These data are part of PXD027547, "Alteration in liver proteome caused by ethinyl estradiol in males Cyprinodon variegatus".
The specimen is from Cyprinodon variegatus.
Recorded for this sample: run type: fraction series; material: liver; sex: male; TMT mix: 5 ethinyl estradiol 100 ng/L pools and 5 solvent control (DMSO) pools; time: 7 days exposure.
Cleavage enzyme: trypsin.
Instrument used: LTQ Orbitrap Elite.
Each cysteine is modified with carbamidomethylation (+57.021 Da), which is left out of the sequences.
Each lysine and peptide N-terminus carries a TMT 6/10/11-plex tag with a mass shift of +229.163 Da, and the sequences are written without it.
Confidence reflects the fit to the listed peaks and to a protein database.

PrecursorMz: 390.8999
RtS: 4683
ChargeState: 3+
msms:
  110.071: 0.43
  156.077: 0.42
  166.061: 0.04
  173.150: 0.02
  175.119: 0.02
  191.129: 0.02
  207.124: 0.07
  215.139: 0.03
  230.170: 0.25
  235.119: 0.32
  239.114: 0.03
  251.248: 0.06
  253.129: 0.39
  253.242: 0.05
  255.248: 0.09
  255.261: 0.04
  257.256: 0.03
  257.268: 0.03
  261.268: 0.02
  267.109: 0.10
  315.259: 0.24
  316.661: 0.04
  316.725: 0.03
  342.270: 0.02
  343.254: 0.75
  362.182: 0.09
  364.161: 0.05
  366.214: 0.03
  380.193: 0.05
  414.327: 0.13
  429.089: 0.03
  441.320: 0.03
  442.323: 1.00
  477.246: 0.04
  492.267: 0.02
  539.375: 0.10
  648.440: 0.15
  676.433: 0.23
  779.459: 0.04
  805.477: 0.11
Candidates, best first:
- LVPHELPH (confident, 99%)
Modifications: only the fixed ones
Elemental formula: C52[13C]4H88N13[15N]O13
Error: +1.6 ppm
Matched intensity: 88%
Bonds covered: 7 of 7
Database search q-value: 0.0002
Protein: Cytochrome c oxidase subunit 5B, mitochondrial (A0A3Q2DX70)
Species: Cyprinodon variegatus
Neutral mass: 1169.678 Da
Peak labels: 110.071 -> immonium H, 156.077 -> y1, 230.170 -> intact tag, 235.119 -> y2-18, 239.114 -> int(HE-28), 253.129 -> y2, 267.109 -> int(HE), 315.259 -> a1, 316.661 -> y5^2+, 343.254 -> b1, 362.182 -> int(HEL-18), 364.161 -> int(PHE), 366.214 -> y3, 380.193 -> int(HEL), 414.327 -> a2, 442.323 -> b2, 477.246 -> y4-18, 539.375 -> b3, 648.440 -> a4, 676.433 -> b4, 805.477 -> b5